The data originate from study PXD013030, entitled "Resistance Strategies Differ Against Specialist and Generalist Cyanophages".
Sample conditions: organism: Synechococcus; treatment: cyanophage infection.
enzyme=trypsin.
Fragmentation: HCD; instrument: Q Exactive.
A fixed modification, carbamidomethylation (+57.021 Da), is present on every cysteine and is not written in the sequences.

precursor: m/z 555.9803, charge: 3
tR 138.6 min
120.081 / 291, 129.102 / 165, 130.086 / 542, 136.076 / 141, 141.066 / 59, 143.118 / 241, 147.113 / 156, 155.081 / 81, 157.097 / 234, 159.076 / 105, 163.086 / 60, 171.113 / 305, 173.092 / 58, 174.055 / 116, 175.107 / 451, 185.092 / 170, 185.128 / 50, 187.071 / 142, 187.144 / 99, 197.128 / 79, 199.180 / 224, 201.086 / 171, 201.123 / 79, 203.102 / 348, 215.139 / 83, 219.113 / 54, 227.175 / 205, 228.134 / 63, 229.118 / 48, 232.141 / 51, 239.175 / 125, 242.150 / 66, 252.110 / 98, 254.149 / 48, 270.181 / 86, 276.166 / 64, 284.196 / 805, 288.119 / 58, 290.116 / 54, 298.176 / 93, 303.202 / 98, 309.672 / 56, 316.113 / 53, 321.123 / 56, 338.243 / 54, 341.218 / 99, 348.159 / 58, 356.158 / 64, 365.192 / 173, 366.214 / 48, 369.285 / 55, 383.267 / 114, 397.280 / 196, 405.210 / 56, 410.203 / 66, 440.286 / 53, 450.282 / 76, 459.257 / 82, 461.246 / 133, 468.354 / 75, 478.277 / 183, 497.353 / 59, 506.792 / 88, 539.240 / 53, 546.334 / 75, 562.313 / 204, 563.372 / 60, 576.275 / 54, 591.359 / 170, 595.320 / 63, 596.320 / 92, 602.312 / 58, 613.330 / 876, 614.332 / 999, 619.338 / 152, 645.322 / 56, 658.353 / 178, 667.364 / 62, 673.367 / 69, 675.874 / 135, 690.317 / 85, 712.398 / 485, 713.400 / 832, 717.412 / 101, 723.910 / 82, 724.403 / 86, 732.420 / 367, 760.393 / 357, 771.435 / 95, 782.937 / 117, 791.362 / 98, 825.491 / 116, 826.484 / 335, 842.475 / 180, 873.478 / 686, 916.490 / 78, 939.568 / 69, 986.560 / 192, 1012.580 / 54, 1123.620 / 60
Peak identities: 147.11 y1 +K, 303.20 y3 +GV, 673.37 y6 +NQQ, 760.39 y7 +S, 873.48 y8 +L, 986.56 y9 +I, 1123.62 y10 +H, 562.31 y10^2, 619.34 y11^2 +N, 675.87 y12^2 +L, 732.42 y13^2 +L, 782.94 y14^2 +T, 203.10 b2 +TT, 129.10 y1-H2O, 130.09 y1-NH3, 667.36 y12-NH3^2, 723.91 y13-NH3^2, 185.09 b2-H2O, 298.18 b3-H2O, 175.11 a2, 341.22 int. LLN, 365.19 int. LNH, 478.28 int. LLNH
Proposed peptides:
1) TTLLNHILSNQQGVK	0.99
PTMs: none
Calculated mass: 1664.9210 Da
Precursor mass error: -1.1 ppm
Intensity explained: 31%
Bonds covered: 11 of 14
Neutral mass: 1664.919 Da
Residues whose order the peaks leave open: N10-Q12, G13-V14